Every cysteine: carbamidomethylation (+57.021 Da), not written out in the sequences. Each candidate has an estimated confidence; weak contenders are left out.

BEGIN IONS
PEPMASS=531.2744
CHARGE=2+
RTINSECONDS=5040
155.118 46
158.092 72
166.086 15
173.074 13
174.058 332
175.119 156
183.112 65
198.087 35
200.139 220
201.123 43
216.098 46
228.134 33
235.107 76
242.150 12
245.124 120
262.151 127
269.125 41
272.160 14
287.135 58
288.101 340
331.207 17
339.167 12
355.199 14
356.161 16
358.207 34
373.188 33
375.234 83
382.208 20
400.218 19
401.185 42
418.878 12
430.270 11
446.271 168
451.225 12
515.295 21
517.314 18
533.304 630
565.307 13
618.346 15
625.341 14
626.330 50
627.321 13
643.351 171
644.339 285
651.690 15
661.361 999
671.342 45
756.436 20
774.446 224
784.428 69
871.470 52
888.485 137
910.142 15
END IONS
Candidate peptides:
* [+42.0106]-MNIQSAISR: 0.99
Modified residues: acetylation on the N-terminus; Elemental formula: C43H76N14O15S; Monoisotopic mass: 1060.5335 Da; Error: +0.7 ppm; Observed mass: 1060.534 Da; Residues whose order the peaks leave open: none
What each peak is: 175.12 -> y1 +R | 262.15 -> y2 +S | 375.23 -> y3 +I | 446.27 -> y4 +A | 533.30 -> y5 +S | 661.36 -> y6 +Q | 774.45 -> y7 +I | 888.49 -> y8 +N | 174.06 -> b1 +[+42.0106]-M | 288.10 -> b2 +N | 401.19 -> b3 +I | 158.09 -> y1-NH3 | 245.12 -> y2-NH3 | 358.21 -> y3-NH3 | 515.30 -> y5-H2O | 643.35 -> y6-H2O | 644.34 -> y6-NH3 | 756.44 -> y7-H2O | 373.19 -> a3 | 183.11 -> int(IS-H2O) | 198.09 -> int(QS-H2O) | 200.14 -> int(NI-CO) | 201.12 -> int(IS) | 216.10 -> int(QS) | 228.13 -> int(NI) | 242.15 -> int(IQ) | 269.13 -> int(QSA-H2O) | 272.16 -> int(SAI) | 287.14 -> int(QSA) | 400.22 -> int(IQSA)

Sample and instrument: Sample conditions: organism: Carassius carassius. Digestion: trypsin. Instrument = Q Exactive.